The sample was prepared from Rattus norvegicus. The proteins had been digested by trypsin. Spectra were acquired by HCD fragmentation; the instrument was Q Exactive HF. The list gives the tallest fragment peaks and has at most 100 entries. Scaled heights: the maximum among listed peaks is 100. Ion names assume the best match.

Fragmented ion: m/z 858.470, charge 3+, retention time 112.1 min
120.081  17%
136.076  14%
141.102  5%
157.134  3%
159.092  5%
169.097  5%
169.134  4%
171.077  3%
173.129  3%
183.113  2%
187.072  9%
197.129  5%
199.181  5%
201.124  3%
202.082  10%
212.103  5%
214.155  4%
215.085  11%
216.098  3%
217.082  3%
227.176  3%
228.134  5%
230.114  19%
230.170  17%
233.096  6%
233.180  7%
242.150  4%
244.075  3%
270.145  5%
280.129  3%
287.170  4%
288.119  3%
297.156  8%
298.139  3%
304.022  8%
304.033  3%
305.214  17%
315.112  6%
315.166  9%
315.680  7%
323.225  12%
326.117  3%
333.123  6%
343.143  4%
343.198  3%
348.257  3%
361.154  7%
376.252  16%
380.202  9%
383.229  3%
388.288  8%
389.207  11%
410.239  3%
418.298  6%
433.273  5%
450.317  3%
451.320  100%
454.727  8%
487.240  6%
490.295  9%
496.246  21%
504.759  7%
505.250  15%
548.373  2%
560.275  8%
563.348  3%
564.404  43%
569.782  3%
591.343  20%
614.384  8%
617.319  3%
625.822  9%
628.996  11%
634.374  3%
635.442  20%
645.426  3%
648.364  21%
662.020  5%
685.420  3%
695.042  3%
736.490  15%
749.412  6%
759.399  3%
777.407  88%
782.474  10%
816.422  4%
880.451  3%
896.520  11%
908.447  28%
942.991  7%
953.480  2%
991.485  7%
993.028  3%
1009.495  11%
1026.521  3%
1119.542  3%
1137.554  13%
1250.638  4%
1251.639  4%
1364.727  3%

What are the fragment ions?
* 451.320 = y1
* 564.404 = y2
* 635.442 = y3
* 736.490 = y4
* 896.520 = y5
* 376.252 = b1
* 433.273 = b2
* 490.295 = b3
* 591.343 = b4
* 648.364 = b5
* 777.407 = b6
* 908.447 = b7
* 1009.495 = b8
* 1137.554 = b9
* 1250.638 = b10
* 759.399 = b6-H2O
* 991.485 = b8-H2O
* 1119.542 = b9-H2O
* 348.257 = a1
* 563.348 = a4
* 749.412 = a6
* 880.451 = a7
* 173.129 = SL-CO internal
* 183.113 = SL-H2O internal
* 187.072 = GE internal
* 199.181 = LL-CO internal
* 201.124 = SL internal
* 202.082 = NS internal
* 212.103 = TQ-H2O internal
* 214.155 = QL-CO internal
* 215.085 = MT-H2O internal
* 216.098 = GGT internal
* 227.176 = LL internal
* 228.134 = LN internal
* 230.114 = TQ internal
* 233.096 = MT internal
* 242.150 = QL internal
* 288.119 = TGE internal
* 297.156 = LNS-H2O internal
* 315.112 = C(cam)TA-H2O internal
* 315.166 = LNS internal
* 333.123 = C(cam)TA internal
* 343.143 = MTQ-H2O internal
* 343.198 = TQL internal
* 361.154 = MTQ internal
* 305.214 = whole tag
* 1251.639 = b10 iso1

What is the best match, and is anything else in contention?
(tmtpro)-AGGTGEMTQLLNSLC(cam)TAIK(tmtpro)
P(correct): 99%

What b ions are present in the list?
b1, b2, b3, b4, b5, b6, b7, b8, b9 and b10.

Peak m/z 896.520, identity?
mz=896.520; ion=y5; description=the last 5 residues (CTAIK), charge 1+

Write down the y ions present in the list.
y1, y2, y3, y4 and y5.